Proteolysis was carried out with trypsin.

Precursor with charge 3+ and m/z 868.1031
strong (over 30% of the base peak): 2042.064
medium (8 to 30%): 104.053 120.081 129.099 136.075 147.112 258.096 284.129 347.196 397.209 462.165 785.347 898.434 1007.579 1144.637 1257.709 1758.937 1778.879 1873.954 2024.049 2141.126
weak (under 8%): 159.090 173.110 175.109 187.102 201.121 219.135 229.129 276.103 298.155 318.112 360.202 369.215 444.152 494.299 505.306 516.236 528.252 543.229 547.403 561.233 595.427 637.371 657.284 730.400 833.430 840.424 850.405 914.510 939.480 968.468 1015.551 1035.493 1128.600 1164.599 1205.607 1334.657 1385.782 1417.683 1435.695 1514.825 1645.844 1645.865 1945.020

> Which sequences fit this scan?
GSMADVPADLMEQIHGLETLFTVK
Reliability: 0.99

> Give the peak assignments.
2042.064 is y18, 1144.637 is y10, 104.053 is imm(M), 1007.579 is y9, 258.096 is b3-H2O, 120.081 is imm(F), 2024.049 is y18-H2O, 1758.937 is y15, 2141.126 is y19, 147.112 is y1, 1257.709 is y11, 397.209 is int(PADL), 1873.954 is y16, 462.165 is b5, 318.112 is int(MAD), 1945.020 is y17, 561.233 is b6, 543.229 is b6-H2O, 444.152 is b5-H2O, 1128.600 is y20^2, 1385.782 is y12, 1514.825 is y13, 494.299 is y4, 276.103 is b3, 528.252 is int(PADLM), 1645.865 is y14

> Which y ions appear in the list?
y1, y4, y9, y10, y11, y12, y13, y14, y15, y16, y17, y18, y19 and y20.